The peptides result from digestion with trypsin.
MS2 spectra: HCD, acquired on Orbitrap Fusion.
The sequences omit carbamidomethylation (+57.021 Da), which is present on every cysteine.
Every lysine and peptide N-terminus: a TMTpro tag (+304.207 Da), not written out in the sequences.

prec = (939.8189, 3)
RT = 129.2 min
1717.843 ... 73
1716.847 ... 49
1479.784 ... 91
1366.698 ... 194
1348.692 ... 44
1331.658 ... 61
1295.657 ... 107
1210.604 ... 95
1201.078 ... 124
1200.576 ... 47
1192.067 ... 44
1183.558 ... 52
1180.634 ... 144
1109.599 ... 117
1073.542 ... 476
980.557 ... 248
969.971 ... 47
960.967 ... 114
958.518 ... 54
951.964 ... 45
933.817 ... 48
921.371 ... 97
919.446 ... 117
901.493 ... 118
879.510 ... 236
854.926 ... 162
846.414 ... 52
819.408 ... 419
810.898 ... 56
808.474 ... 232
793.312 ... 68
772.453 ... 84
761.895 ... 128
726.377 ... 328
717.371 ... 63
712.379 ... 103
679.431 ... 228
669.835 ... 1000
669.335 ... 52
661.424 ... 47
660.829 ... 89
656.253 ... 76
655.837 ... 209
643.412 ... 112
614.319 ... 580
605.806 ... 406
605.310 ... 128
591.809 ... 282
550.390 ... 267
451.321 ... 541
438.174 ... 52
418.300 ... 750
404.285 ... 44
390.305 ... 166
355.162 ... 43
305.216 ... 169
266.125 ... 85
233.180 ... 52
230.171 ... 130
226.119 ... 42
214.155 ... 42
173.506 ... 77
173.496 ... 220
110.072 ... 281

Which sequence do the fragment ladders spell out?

Precursor m/z = 939.8189, charge = 3+, neutral mass = 2816.435 Da.

Series: y; read from: C-terminus; start: water plus a proton (19.018):
y1 451.321: +432.303 = K(+304.21)
y2 550.390: +99.069 = V
y3 679.431: +129.041 = E
y4 808.474: +129.043 = E
y5 879.510: +71.036 = A
y6 980.557: +101.047 = T
y7 1109.599: +129.042 = E
y8 1180.634: +71.035 = A
y9 1295.657: +115.023 = D
y10 1366.698: +71.041 = A
y11 1479.784: +113.086 = L/I
Mass difference, last y ion to MH+: 1337.66 = a stretch of undetermined residues

b series, N-terminal residue first, counted from a proton (1.007):
b1 418.300: +417.293 = L/I with the terminal +304.21
b3 643.412: +225.112 = possibly P + Q (order not shown)
b4 772.453: +129.041 = E
b5 901.493: +129.040 = E
b6 958.518: +57.025 = G
b7 1073.542: +115.024 = D
b8 1210.604: +137.062 = H

Given the precursor mass, the b ion at 1210.604 and the y ion at 1479.784 break bonds that are 128.06 apart: Q

Together the steps give L(225.112 Da)EEGDHQLADAETAEEVK, with each open stretch written as its mass. Each L may be isoleucine.

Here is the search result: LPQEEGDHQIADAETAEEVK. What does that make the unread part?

225.112: PQ, 225.111 by calculation
The peptide's calculated mass is 2816.433 Da.

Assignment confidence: high
Fragment assignments: imm H at 110.072 | internal-PQ at 226.119 | internal-HQ at 266.125 | whole tag at 305.216 | internal-PQE at 355.162 | a(1) at 390.305 | b(1) at 418.300 | internal-GDHQ at 438.174 | y(1) at 451.321 | y(2) at 550.390 | b(8)(2+) at 605.806 | b(3) at 643.412 | internal-PQEEGD at 656.253 | b(9)-18(2+) at 660.829 | y(3)-18 at 661.424 | b(9)(2+) at 669.835 | y(3) at 679.431 | b(10)-18(2+) at 717.371 | b(10)(2+) at 726.377 | b(11)(2+) at 761.895 | b(4) at 772.453 | y(4) at 808.474 | b(12)-17(2+) at 810.898 | b(12)(2+) at 819.408 | b(13)-17(2+) at 846.414 | b(13)(2+) at 854.926 | y(5) at 879.510 | b(5) at 901.493 | b(14)(2+) at 919.446 | p-18(3+) at 933.817 | b(6) at 958.518 | b(15)-18(2+) at 960.967 | b(15)(2+) at 969.971 | y(6) at 980.557 | b(7) at 1073.542 | y(7) at 1109.599 | y(8) at 1180.634 | y(19)-17(2+) at 1192.067 | y(19)(2+) at 1200.576 | y(19)(2+) M+1 at 1201.078 | b(8) at 1210.604 | y(9) at 1295.657 | y(10)-18 at 1348.692 | y(10) at 1366.698 | y(11) at 1479.784